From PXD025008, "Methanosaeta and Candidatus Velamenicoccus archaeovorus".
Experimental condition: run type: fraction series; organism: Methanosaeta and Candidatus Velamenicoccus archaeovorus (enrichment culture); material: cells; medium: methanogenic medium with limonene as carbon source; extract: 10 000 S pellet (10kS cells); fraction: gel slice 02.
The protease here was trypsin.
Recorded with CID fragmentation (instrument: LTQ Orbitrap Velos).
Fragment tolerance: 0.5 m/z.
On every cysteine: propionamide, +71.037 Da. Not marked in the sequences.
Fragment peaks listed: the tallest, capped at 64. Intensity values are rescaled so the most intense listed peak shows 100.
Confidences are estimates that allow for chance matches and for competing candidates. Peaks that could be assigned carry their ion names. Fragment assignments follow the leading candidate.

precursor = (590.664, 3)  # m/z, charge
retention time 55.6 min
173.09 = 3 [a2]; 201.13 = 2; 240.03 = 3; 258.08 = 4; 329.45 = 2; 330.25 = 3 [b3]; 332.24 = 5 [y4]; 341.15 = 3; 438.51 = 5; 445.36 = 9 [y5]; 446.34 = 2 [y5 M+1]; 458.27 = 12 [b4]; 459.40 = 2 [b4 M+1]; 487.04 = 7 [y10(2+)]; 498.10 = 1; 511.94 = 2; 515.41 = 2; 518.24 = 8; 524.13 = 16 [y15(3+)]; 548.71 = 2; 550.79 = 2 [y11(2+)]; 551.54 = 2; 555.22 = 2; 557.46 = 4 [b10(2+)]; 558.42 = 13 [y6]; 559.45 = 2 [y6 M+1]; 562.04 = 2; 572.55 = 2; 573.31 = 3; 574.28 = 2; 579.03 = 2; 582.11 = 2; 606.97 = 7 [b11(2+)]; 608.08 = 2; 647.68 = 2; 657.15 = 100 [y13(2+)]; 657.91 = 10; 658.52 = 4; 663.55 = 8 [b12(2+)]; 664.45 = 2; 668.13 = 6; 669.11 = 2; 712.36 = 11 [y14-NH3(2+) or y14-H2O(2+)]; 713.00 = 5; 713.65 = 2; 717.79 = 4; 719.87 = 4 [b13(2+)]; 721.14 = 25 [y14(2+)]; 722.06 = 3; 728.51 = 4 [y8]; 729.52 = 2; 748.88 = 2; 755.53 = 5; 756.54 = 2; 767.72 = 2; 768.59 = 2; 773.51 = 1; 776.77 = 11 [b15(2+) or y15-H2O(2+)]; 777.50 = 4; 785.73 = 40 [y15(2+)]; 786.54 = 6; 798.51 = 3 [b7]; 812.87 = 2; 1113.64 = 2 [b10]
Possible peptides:
* SLEQPDKPFAVILGGAK, confident
Modified residues: none
Calculated monoisotopic mass: 1768.9723 Da
Explained intensity: 71%
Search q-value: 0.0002
Neutral mass: 1768.970 Da